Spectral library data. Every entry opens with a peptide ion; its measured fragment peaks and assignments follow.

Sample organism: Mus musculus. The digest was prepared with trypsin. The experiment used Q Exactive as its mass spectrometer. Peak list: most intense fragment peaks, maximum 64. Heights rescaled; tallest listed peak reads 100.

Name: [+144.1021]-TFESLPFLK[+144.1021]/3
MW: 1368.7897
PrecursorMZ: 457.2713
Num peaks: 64
102.055 2 imm(E)
110.071 4
120.081 21 imm(F)
136.076 8
145.109 14 whole tag
154.047 3
166.086 5
169.097 2
175.119 4
181.061 3
201.087 2
217.134 31 internal-PF-CO
218.161 10 a1+
228.051 3
233.165 2
240.134 2
245.128 16 internal-PF
246.157 27 b1+
246.192 6
253.080 3
259.153 3
281.658 2
287.179 2
289.211 2
290.213 2
291.215 98 y1+
295.656 3
301.199 3
314.096 7
324.713 13 y4++
344.204 2
358.128 2
365.231 3 a2+
393.225 11 b2+
402.295 5
404.299 100 y2+
429.294 2
475.335 10
481.252 2
488.260 7
490.242 3
494.276 7 a3+
509.250 5
517.383 3
521.271 2
522.268 36 b3+
525.277 3
550.365 3
551.368 57 y3+
573.280 2
573.350 2
581.307 7 a4+
589.286 3
591.290 60 b4-H2O+
601.342 14
609.301 44 b4+
622.332 4
648.420 29 y4+
694.390 3 a5+
700.411 3
704.374 17 b5-H2O+
722.385 7 b5+
751.375 3
752.378 5
Probability correct: 99%

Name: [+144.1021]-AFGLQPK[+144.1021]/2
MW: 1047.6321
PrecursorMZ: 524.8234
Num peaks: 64
102.055 6
110.071 41
118.086 11
120.081 17 imm(F)
136.076 31
145.108 39 whole tag
145.114 5
163.118 11
172.072 14
175.119 29
185.165 6
188.151 12 a1+
216.146 11 b1+
228.182 11
243.109 10
244.178 7
246.157 6
255.145 9
260.137 6
274.152 6
276.134 5
288.203 7
289.161 8
291.214 76 y1+
303.174 6
329.685 7
345.224 7
378.247 26
388.232 8
388.267 100 y2+
392.263 22
402.246 10
404.299 9
405.256 7
419.273 9
420.236 20 b3+
498.317 6 y3-H2O+
499.300 19 y3-NH3+
501.313 5
503.293 9
505.324 10 a4+
515.304 9 b4-H2O+
515.814 7 prec-H2O++
516.315 10 prec-NH3++
521.305 13
533.249 14
533.319 15 b4+
551.259 15
556.320 5
588.347 10
615.404 5
626.338 6
658.365 7
661.380 14 b5+
686.325 7
686.435 9 y5+
696.315 7
714.324 7
759.406 6
817.468 8
833.502 10 y6+
859.559 10
903.554 6
904.540 26
Probability correct: 99%

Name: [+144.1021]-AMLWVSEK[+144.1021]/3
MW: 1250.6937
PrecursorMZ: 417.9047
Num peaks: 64
101.071 4
102.055 4 imm(E)
104.053 6 imm(M)
110.071 15
120.081 27
129.055 5
130.065 27
132.081 6
136.076 14
145.108 26 whole tag
154.049 4
156.077 6
156.102 7
158.092 6
159.092 67 imm(W)
170.060 10
171.076 6
175.119 34
187.087 15
188.142 5
188.151 8 a1+
189.086 7
189.136 15
203.112 16
203.154 4
213.087 5
216.146 26 b1+
227.139 10
228.182 6
246.193 7
258.193 6
259.148 5
270.180 4
288.203 7
289.171 6
289.211 5
291.215 100 y1+
301.198 5
303.177 6
309.681 5
319.191 6 a2+
347.187 57 b2+
348.236 19
360.207 8
390.283 5
400.241 9
402.248 17 y2-H2O+
404.299 26
420.257 16 y2+
432.276 27 a3+
459.273 6
460.271 58 b3+
489.280 4 y3-H2O+
503.367 10
507.289 59 y3+
516.268 14
517.291 5
546.300 5
599.306 10
602.360 10
606.359 7 y4+
617.315 5
618.359 5 a4+
646.351 4 b4+
Probability correct: 99%

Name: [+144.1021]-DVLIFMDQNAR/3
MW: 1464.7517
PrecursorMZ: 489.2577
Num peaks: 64
101.071 3 imm(Q)
102.055 3
104.053 12 imm(M)
110.071 6
120.081 74 imm(F)
136.076 6
145.109 10 whole tag
158.092 7 y1-NH3+
175.119 27 y1+
188.151 3
195.076 3
197.128 3
203.118 11
213.626 3
244.092 4 internal-DQ
246.156 7 y2+
251.121 7
260.136 20 b1+
288.202 5
291.214 22
315.058 4
322.218 3
326.145 3
329.193 4
331.209 11 a2+
343.170 6 y3-NH3+
345.189 5
358.220 4
359.204 45 b2+
360.199 12 y3+
376.162 3
387.238 7
392.263 6
400.984 22
402.246 3
404.299 5
409.219 3
418.995 3
426.246 8
444.293 18 a3+
459.714 4
470.246 4 y4-H2O+
470.285 5
471.231 9 y4-NH3+
471.278 4
472.288 100 b3+
480.257 3
497.284 3
508.251 14
518.295 7
557.378 8 a4+
561.302 3
563.257 3
585.373 30 b4+
586.258 5 y5-NH3+
603.284 49 y5+
607.321 8
617.362 7
661.335 4
730.444 4
732.443 4 b5+
734.326 32 y6+
735.382 5
881.391 13 y7+
Probability correct: 99%

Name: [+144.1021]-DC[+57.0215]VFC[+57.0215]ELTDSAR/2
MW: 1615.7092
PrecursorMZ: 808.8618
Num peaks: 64
112.087 4 imm(R-NH3)
120.081 4 imm(F)
133.043 4 imm(C(cam))
136.076 6
145.109 5 whole tag
158.092 13 y1-NH3+
159.076 4 internal-SA
175.119 45 y1+
188.150 25
215.139 3 internal-LT
217.082 3 internal-TD
229.129 7 y2-NH3+
232.111 6 internal-C[+57.0215]V-CO
246.156 8 y2+
260.108 4 internal-C[+57.0215]V
260.136 48 b1+
262.085 3 internal-C[+57.0215]E-CO
276.065 4
284.124 3
286.103 3
290.080 14 internal-C[+57.0215]E
308.106 8 internal-FC[+57.0215]
315.178 4 y3-H2O+
316.162 10 y3-NH3+
329.158 12
333.188 100 y3+
346.140 4
375.132 5
392.172 35 a2+
400.231 6
403.164 8 internal-C[+57.0215]EL
407.174 4 internal-C[+57.0215]VF
420.167 85 b2+
428.226 21
431.188 6 y4-NH3+
437.149 13 internal-FC[+57.0215]E
448.215 11 y4+
473.230 4
491.241 35 a3+
519.235 49 b3+
532.236 4 y5-NH3+
549.263 13 y5+
638.310 10 a4+
662.347 25 y6+
666.305 24 b4+
669.407 5
735.326 9
773.378 5 y7-H2O+
791.390 16 y7+
798.340 6 a5+
804.366 3
826.334 8 b5+
864.367 5
933.412 3 y8-H2O+
934.394 5 y8-NH3+
951.420 34 y8+
955.377 16 b6+
1007.480 3
1068.466 4 b7+
1080.477 4 y9-H2O+
1098.488 56 y9+
1197.556 15 y10+
1357.587 21 y11+
1472.614 31
Probability correct: 99%

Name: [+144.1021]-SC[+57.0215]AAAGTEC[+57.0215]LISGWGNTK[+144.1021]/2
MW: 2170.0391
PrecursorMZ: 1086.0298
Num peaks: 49
105.593 10
110.071 10
129.102 15
131.967 11
138.055 24
144.066 13
145.108 21 whole tag
157.200 12
158.092 16
175.119 54
176.445 13
184.059 13
185.621 14
196.873 15
225.258 17
231.395 16
248.707 15
290.338 15
291.215 40 y1+
305.140 29
392.173 29 b2+
392.264 25 y2+
392.526 19
395.010 15
463.210 100 b3+
475.245 21
517.296 17
534.248 89 b4+
546.281 25
563.326 34 y4+
572.353 67
605.286 39 b5+
655.584 19
662.305 18 b6+
749.413 19 y5+
806.427 19 y6+
858.490 18
876.422 17
893.456 39 y7+
976.503 17
1022.566 28
1057.550 20
1068.519 26
1113.521 22
1114.522 22
1137.694 17
1160.792 19
1328.367 22
1597.698 20
Probability correct: 98%